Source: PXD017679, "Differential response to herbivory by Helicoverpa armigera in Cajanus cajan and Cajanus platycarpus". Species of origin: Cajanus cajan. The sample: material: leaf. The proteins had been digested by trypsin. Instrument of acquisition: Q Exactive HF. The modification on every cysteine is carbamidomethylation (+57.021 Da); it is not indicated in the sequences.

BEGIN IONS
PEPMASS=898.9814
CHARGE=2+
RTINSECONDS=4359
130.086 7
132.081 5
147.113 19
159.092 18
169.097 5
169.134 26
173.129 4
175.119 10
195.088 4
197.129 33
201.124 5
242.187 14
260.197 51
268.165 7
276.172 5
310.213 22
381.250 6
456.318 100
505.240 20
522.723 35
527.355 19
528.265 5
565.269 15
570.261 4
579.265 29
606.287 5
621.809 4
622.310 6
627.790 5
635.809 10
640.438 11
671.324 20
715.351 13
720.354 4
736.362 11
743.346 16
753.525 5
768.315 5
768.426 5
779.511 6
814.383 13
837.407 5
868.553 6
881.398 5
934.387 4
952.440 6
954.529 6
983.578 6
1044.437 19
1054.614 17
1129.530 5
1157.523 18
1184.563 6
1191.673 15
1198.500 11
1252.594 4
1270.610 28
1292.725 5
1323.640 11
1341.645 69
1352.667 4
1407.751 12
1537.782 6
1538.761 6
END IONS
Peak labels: y1 147.11 | y2 260.20 | y4 456.32 | y5 527.36 | y6 640.44 | y7 753.53 | y8 868.55 | y9 983.58 | y10 1054.61 | y11 1191.67 | y12 1292.73 | y13 1407.75 | y14++ 768.43 | b5 505.24 | b6 606.29 | b7 743.35 | b8 814.38 | b10 1044.44 | b10++ 522.72 | b11 1157.52 | b11++ 579.27 | b12 1270.61 | b12++ 635.81 | b13 1341.65 | b13++ 671.32 | y1-NH3 130.09 | y2-H2O 242.19 | b11-H2O++ 570.26 | b12-H2O 1252.59 | b13-H2O 1323.64 | a7 715.35 | a11 1129.53 | int AP 169.10 | int PV-CO 169.13 | int PV 197.13 | int APV 268.17 | int FK 276.17 | int PVL 310.21 | int LAPV 381.25
Candidates, best first:
1. GGFKDTHADDLLAPVLK, near certain
Modifications: none
Matched intensity: 81%
Bond coverage: 13 of 16
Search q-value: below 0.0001
Organism: Cajanus cajan
Observed mass: 1795.948 Da
Stretches of unproven order: G1-F3, P14-V15